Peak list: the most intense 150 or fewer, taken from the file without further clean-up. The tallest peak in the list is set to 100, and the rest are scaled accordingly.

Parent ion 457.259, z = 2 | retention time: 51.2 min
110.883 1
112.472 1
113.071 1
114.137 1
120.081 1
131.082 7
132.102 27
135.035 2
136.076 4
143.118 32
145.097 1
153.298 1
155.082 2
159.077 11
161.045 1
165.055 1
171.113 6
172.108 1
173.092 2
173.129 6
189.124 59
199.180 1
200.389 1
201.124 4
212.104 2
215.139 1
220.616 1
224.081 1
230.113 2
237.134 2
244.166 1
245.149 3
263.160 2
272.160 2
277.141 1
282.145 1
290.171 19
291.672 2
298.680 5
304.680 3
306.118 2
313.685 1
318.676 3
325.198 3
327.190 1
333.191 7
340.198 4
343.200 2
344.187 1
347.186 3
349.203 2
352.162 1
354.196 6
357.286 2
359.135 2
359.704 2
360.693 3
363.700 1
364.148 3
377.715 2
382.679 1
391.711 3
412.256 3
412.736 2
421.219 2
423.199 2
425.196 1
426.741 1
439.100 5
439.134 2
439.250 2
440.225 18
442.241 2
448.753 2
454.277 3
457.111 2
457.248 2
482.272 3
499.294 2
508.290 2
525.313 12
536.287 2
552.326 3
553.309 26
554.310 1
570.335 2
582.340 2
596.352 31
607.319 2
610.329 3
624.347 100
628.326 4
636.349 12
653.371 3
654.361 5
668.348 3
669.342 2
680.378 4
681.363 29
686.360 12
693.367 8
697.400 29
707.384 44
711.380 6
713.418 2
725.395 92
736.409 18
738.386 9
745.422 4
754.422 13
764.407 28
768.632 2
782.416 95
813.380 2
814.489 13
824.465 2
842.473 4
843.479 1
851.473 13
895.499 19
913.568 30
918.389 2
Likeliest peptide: APRDIATGL
Match confidence: very high, 99%
Bonds covered: 8 of 8
Protein: Hephaestin (HEPH, Q9BQS7)
Organism: Homo sapiens
Neutral mass: 912.503 Da
Residues whose order the peaks leave open: none
Marked peaks: 131.082 = int. TG-CO, 132.102 = y1+, 145.097 = int. AT-CO, 155.082 = int. AT-H2O, 159.077 = int. TG, 171.113 = y2-H2O+, 173.092 = int. AT, 189.124 = y2+, 212.104 = b4-NH3++, 220.616 = b4++, 230.113 = int. ATG, 272.160 = y3-H2O+, 290.171 = y3+, 325.198 = b3+, 343.200 = y4-H2O+, 354.196 = b7-H2O++, 391.711 = b8++, 412.736 = y8-H2O++, 423.199 = b4-NH3+, 440.225 = b4+, 482.272 = int. PRDI, 525.313 = a5+, 536.287 = b5-NH3+, 553.309 = b5+, 554.310 = b5+ isotope, 596.352 = a6+, 607.319 = b6-NH3+, 624.347 = b6+, 654.361 = int. PRDIAT, 697.400 = a7+, 707.384 = b7-H2O+, 725.395 = b7+, 745.422 = y7+, 754.422 = a8+, 764.407 = b8-H2O+, 782.416 = b8+, 824.465 = y8-H2O+, 842.473 = y8+, 843.479 = y8+ isotope

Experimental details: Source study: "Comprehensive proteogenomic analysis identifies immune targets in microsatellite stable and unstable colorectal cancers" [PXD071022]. The sample was prepared from Homo sapiens. No protease step here; the peptides were measured undigested. Spectra were acquired on Orbitrap Ascend.